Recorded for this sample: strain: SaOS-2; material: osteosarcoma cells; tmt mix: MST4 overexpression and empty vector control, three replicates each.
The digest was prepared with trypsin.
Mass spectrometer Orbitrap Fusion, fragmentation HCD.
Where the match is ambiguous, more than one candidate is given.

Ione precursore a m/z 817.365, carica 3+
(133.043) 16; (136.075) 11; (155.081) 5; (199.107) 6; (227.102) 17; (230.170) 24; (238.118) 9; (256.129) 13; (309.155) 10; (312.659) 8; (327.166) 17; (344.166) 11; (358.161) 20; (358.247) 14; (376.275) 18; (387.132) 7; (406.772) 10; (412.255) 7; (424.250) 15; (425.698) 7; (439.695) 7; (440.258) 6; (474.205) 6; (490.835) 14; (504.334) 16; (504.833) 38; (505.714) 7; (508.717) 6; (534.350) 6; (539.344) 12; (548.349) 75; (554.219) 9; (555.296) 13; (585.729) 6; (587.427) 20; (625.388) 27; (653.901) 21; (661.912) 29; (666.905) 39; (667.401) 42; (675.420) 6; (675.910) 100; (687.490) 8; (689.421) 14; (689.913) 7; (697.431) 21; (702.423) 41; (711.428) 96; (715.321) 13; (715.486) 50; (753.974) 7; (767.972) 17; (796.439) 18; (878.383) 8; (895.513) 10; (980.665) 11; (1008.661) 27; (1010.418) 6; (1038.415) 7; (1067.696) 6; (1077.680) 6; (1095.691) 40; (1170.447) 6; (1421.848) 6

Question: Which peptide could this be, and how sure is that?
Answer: (tmt)-GHMC(cam)YC(cam)C(cam)PEMVEYQK(tmt) [0.99]

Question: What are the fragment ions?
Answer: 133.043 (imm. C(cam)), 136.075 (imm. Y), 230.170 (intact tag), 358.161 (b4(2+)), 376.275 (y1), 424.250 (b2), 439.695 (b5(2+)), 504.334 (y2), 555.296 (b3), 667.401 (y3), 715.321 (b4), 796.439 (y4), 878.383 (b5), 895.513 (y5), 1010.418 (a6), 1038.415 (b6)

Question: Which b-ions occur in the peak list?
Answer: b2, b3, b4, b5 and b6.